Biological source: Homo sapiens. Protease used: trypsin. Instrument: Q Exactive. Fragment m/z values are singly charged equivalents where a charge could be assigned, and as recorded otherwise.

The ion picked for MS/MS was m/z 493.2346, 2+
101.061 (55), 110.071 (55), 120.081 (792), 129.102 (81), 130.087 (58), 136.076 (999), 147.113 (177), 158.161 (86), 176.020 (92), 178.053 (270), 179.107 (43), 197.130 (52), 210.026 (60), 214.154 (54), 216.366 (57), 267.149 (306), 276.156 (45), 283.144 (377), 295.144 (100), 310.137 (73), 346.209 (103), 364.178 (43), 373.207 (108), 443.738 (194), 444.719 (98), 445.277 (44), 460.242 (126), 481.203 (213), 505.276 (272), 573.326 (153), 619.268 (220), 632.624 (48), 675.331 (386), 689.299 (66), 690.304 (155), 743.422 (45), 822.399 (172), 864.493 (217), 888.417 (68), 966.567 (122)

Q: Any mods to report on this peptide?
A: No, none to report.

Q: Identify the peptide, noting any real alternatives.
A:
1. YFDGNLEK (98%)

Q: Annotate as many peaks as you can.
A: 120.081 -> imm. F, 129.102 -> y1-H2O, 130.087 -> y1-NH3, 136.076 -> imm. Y, 147.113 -> y1, 276.156 -> y2, 283.144 -> a2, 675.331 -> y6, 822.399 -> y7

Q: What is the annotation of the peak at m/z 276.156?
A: m/z 276.156 is identified as y2, representing the last 2 residues (EK), charge 1+.

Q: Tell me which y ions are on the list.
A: y1, y2, y6 and y7.